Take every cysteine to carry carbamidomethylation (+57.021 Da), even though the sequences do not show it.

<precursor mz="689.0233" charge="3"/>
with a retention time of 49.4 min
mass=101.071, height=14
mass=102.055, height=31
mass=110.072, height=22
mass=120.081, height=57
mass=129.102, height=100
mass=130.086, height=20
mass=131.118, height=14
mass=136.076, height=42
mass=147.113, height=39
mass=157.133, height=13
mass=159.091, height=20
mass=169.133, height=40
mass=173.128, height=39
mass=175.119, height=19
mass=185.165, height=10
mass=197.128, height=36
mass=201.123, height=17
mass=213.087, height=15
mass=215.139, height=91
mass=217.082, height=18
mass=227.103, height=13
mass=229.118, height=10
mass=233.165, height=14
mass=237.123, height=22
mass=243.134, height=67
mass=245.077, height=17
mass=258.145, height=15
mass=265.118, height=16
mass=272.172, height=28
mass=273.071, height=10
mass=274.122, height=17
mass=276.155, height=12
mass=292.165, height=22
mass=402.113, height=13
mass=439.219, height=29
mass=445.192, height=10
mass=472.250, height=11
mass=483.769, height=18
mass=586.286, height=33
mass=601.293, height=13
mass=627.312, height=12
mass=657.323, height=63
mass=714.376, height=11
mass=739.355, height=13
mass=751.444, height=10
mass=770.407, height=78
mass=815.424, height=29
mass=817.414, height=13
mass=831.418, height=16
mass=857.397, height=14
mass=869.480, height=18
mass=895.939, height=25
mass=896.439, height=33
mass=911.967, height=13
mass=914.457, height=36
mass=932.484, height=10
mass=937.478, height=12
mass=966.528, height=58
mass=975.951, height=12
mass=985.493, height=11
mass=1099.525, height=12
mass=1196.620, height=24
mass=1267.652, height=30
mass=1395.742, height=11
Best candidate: LETYYKATEPVIAFYEK
How sure: very strong
Molecular formula: C99H145N19O29
Precursor mass error: +1.2 ppm
Share of listed intensity explained: 63%
Bonds covered: 12 of 16
Protein match: Adenylate kinase isoenzyme 1 (AK1, P00568)
Organism: Homo sapiens
Observed mass: 2064.048 Da
Residues whose order the peaks leave open: L1-E2, T3-Y5, T8-E9
Ions assigned:
mass=101.071, height=14 <?>
mass=102.055, height=31 <Imm-E>
mass=110.072, height=22 <?>
mass=120.081, height=57 <Imm-F>
mass=129.102, height=100 <y1-H2O>
mass=130.086, height=20 <y1-NH3>
mass=131.118, height=14 <?>
mass=136.076, height=42 <Imm-Y>
mass=147.113, height=39 <y1>
mass=157.133, height=13 <?>
mass=159.091, height=20 <?>
mass=169.133, height=40 <internal-PV-CO>
mass=173.128, height=39 <?>
mass=175.119, height=19 <?>
mass=185.165, height=10 <?>
mass=197.128, height=36 <internal-PV>
mass=201.123, height=17 <?>
mass=213.087, height=15 <?>
mass=215.139, height=91 <a2>
mass=217.082, height=18 <?>
mass=227.103, height=13 <internal-EP>
mass=229.118, height=10 <?>
mass=233.165, height=14 <?>
mass=237.123, height=22 <internal-TY-CO>
mass=243.134, height=67 <b2>
mass=245.077, height=17 <?>
mass=258.145, height=15 <y2-H2O>
mass=265.118, height=16 <internal-TY>
mass=272.172, height=28 <?>
mass=273.071, height=10 <?>
mass=274.122, height=17 <?>
mass=276.155, height=12 <y2>
mass=292.165, height=22 <internal-YK>
mass=402.113, height=13 <?>
mass=439.219, height=29 <y3>
mass=445.192, height=10 <?>
mass=472.250, height=11 <?>
mass=483.769, height=18 <y8++>
mass=586.286, height=33 <y4>
mass=601.293, height=13 <?>
mass=627.312, height=12 <?>
mass=657.323, height=63 <y5>
mass=714.376, height=11 <?>
mass=739.355, height=13 <?>
mass=751.444, height=10 <?>
mass=770.407, height=78 <y6>
mass=815.424, height=29 <?>
mass=817.414, height=13 <?>
mass=831.418, height=16 <?>
mass=857.397, height=14 <?>
mass=869.480, height=18 <y7>
mass=895.939, height=25 <?>
mass=896.439, height=33 <?>
mass=911.967, height=13 <y15++>
mass=914.457, height=36 <?>
mass=932.484, height=10 <?>
mass=937.478, height=12 <?>
mass=966.528, height=58 <y8>
mass=975.951, height=12 <?>
mass=985.493, height=11 <?>
mass=1099.525, height=12 <b9>
mass=1196.620, height=24 <y10>
mass=1267.652, height=30 <y11>
mass=1395.742, height=11 <y12>

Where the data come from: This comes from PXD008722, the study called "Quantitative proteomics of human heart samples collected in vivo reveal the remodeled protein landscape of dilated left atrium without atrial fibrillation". Taxon: Homo sapiens. Sample details: material: right atrium biopsy; clinical group: mitral valve regurgitation; fraction: 11. Enzyme used for proteolysis: trypsin. MS2 spectra: HCD, acquired on Q Exactive.